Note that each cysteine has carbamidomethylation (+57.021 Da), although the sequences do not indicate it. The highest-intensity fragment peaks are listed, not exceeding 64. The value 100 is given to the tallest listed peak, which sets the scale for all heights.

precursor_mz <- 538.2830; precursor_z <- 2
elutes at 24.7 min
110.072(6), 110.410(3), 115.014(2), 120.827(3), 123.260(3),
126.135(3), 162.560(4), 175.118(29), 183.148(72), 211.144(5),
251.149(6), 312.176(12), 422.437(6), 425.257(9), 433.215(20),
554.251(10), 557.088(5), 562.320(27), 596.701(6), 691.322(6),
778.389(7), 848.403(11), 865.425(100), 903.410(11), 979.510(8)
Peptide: PISSEHLHR - 99%
Chemical formula: C46H74N16O14
Mass error: -5.2 ppm
Matched intensity: 81%
Backbone bonds with an ion: 6 of 8
Taxon: Homo sapiens
Stretches of unproven order: P1-I2, S4-E5
Assignments:
- y1, 175.12
- y2, 312.18
- y3, 425.26
- y4, 562.32
- y6, 778.39
- y7, 865.43
- y7²⁺, 433.22
- b2, 211.14
- y7-NH3, 848.40
- a2, 183.15
- HL internal, 251.15
- immonium H, 110.07

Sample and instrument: Sample source (organism): Homo sapiens. Peptides were fragmented with HCD.